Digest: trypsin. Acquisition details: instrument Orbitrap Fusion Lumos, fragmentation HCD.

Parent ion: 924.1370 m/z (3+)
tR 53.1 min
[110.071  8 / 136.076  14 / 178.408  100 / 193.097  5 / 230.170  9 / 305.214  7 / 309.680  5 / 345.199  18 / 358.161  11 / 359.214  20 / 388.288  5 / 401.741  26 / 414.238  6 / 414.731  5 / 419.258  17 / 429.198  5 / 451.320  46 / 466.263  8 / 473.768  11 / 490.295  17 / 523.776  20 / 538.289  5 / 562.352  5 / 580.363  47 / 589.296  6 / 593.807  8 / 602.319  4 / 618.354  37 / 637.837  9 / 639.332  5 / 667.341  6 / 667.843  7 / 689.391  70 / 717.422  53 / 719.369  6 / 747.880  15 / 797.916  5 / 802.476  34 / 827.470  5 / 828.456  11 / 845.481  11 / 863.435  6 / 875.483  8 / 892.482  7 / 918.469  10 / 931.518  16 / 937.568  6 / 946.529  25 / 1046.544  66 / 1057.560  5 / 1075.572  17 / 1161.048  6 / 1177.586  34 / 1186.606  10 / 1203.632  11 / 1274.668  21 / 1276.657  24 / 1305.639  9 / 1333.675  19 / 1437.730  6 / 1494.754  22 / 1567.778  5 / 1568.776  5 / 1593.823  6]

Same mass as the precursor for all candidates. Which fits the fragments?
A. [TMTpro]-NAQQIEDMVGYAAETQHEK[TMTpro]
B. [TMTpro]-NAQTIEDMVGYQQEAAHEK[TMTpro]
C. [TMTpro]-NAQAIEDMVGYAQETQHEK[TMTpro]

(C)

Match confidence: confident, 99%
Interpreted peaks: {"y1+ +K[TMTpro]": 451.320, "y2+ +E": 580.363, "y3+ +H": 717.422, "y3++": 359.214, "y4+ +Q": 845.481, "y5+ +T": 946.529, "y5++": 473.768, "y6+ +E": 1075.572, "y6++": 538.289, "y7+ +Q": 1203.632, "y7++": 602.319, "y8+ +A": 1274.668, "y8++": 637.837, "y9+ +Y": 1437.730, "y9++": 719.369, "y10+ +G": 1494.754, "y10++": 747.880, "y11+ +V": 1593.823, "b1+ +[TMTpro]-N": 419.258, "b2+ +A": 490.295, "b3+ +Q": 618.354, "b4+ +A": 689.391, "b5+ +I": 802.476, "b6+ +E": 931.518, "b7+ +D": 1046.544, "b8+ +M": 1177.586, "b9+ +V": 1276.657, "b10+ +G": 1333.675, "b12+ +YA": 1567.778, "y2-H2O+": 562.352, "y4-H2O+": 827.470, "y4-NH3+": 828.456, "y4-H2O++": 414.238, "y4-NH3++": 414.731, "y6-H2O+": 1057.560, "y7-NH3+": 1186.606, "y7-NH3++": 593.807, "prec-NH3+++": 918.469, "int(IED)": 358.161, "int(AIED)": 429.198, "imm H": 110.071, "imm Y": 136.076, "whole tag": 305.214, "b12+ isotope": 1568.776}